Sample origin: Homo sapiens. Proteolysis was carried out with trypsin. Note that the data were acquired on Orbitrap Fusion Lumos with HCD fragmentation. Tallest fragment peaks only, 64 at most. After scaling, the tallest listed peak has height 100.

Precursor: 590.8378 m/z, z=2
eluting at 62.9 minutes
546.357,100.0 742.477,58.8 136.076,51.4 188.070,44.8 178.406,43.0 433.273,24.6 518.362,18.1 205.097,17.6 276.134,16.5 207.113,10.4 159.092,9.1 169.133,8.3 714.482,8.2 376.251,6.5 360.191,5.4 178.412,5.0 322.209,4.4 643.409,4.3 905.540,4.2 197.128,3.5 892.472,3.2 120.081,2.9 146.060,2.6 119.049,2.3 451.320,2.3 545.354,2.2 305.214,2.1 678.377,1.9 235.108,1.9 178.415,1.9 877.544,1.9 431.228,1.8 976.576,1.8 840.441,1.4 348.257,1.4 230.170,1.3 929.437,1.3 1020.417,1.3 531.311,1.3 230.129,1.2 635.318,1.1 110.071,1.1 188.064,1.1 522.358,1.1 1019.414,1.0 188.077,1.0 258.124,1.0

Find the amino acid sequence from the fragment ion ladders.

Since the precursor at m/z 590.8378 has charge 2+, its neutral mass is 1179.661 Da.

Here is the y series, read from the C-terminus and starting from water plus a proton (19.018):
y1 205.097: +186.079 = W
y2 276.134: +71.037 = A
y 635.318: +359.184 = a gap, left open
From: last y ion; to: whole peptide (MH+); difference: 545.35 = possibly L/I + Q, after taking off the terminal +304.21

Series: b; read from: N-terminus; start: a proton (1.007):
b1 376.251: +375.244 = A with the terminal +304.21
b2 433.273: +57.022 = G
b3 546.357: +113.084 = L/I
b4 643.409: +97.052 = P
b5 742.477: +99.068 = V
b6 905.540: +163.063 = Y
b7 976.576: +71.036 = A
From the last b ion to the whole peptide (MH+ - H2O): 186.08 = W

Match = [+304.2071]-AGIPVYAW, mass (calc.) = 1179.661 Da. The masses do not tell L from I, so that choice is not read from the ladders.

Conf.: 0.99
Explained peaks:
136.076,immonium Y
159.092,immonium W
169.133,internal PV-CO
197.128,internal PV
205.097,y1
207.113,internal YA-CO
235.108,internal YA
258.124,y2-H2O
276.134,y2
305.214,whole tag
348.257,a1
360.191,internal PVY
376.251,b1
431.228,internal PVYA
433.273,b2
518.362,a3
546.357,b3
635.318,y5
643.409,b4
714.482,a5
742.477,b5
877.544,a6
905.540,b6
976.576,b7